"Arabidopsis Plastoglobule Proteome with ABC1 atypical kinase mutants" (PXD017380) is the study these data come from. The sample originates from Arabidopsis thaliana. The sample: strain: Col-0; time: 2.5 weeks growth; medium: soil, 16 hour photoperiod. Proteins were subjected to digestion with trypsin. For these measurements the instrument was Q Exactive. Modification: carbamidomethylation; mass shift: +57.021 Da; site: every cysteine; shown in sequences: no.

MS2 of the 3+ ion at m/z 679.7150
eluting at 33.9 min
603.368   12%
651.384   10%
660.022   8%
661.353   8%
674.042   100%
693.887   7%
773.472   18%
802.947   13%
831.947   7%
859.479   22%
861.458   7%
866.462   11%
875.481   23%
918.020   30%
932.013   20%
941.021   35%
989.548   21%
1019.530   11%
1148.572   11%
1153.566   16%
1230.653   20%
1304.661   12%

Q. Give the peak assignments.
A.
651.38 y5
661.35 y11²⁺
802.95 y14²⁺
859.48 y15²⁺
941.02 y16²⁺
603.37 b5
773.47 b7
1230.65 b11
693.89 b12²⁺
831.95 b14²⁺
875.48 b15²⁺
932.01 b16²⁺
1019.53 y8-NH3
1148.57 y9-NH3
1304.66 y11-NH3
866.46 b15-H2O²⁺
674.04 parent-NH3³⁺

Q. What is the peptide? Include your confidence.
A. RYLAVLGVENDRLYSIR
How sure: almost certain, 99%
Other candidates: -